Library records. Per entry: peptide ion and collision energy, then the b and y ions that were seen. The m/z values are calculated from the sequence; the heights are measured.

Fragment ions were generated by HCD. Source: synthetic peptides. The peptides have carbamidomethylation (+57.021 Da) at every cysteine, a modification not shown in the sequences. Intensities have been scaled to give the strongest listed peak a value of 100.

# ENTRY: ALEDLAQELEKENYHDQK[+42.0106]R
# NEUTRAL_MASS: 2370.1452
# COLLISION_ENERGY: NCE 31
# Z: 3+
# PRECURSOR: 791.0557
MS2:
175.1190,18 y1
185.1284,78 b2
314.1711,13 b3
345.2245,4 y2
363.1881,7 y5 2+
429.1980,47 b4
444.7198,4 y6 2+
473.2831,45 y3
501.7412,3 y7 2+
542.2820,13 b5
588.3100,40 y4
630.3100,31 y9 2+
694.8313,13 y10 2+
725.3689,39 y5
751.3734,36 y11 2+
815.8947,35 y12 2+
879.9239,36 y13 2+
888.4323,26 y6
915.4424,100 y14 2+
971.9845,38 y15 2+
1002.4752,28 y7
1029.4979,46 y16 2+
1094.0193,79 y17 2+
1131.5178,31 y8
1259.6127,28 y9
1388.6553,18 y10

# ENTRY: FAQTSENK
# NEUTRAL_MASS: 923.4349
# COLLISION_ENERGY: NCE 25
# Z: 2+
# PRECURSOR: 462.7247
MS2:
147.1128,15 y1
219.1128,57 b2
261.1557,18 y2
347.1714,8 b3
353.6719,23 y6 2+
477.2303,21 y4
578.2780,66 y5
706.3366,100 y6
777.3737,42 y7

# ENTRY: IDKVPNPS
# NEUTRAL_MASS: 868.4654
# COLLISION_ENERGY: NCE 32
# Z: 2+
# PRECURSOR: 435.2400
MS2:
203.1026,100 y2
229.1183,5 b2
317.1456,3 y3
357.2133,12 b3
414.1983,34 y4
456.2816,38 b4
553.3344,6 b5
641.3617,6 y6
667.3774,7 b6
756.3887,12 y7

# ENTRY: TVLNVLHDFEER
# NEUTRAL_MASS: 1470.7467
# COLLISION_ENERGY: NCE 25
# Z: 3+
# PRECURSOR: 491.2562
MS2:
201.1234,17 b2
304.1616,3 y2
416.6828,4 y6 2+
473.2249,2 y7 2+
522.7591,4 y8 2+
579.7805,10 y9 2+
580.2725,6 y4
636.3226,100 y10 2+
685.8568,7 y11 2+
695.2995,7 y5
832.3584,9 y6
945.4424,7 y7
1044.5109,2 y8

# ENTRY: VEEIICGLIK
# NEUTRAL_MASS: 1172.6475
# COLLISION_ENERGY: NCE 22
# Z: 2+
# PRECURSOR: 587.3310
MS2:
147.1128,14 y1
229.1183,75 b2
260.1969,17 y2
352.2122,3 y6 2+
358.1609,38 b3
373.2809,3 y3
430.3024,12 y4
471.2449,22 b4
473.2755,4 y8 2+
537.7968,8 y9 2+
584.3290,10 b5
590.3331,36 y5
703.4171,55 y6
744.3597,3 b6
801.3811,2 b7
816.5012,31 y7
914.4652,10 b8
945.5438,100 y8
1027.5492,9 b9
1074.5863,12 y9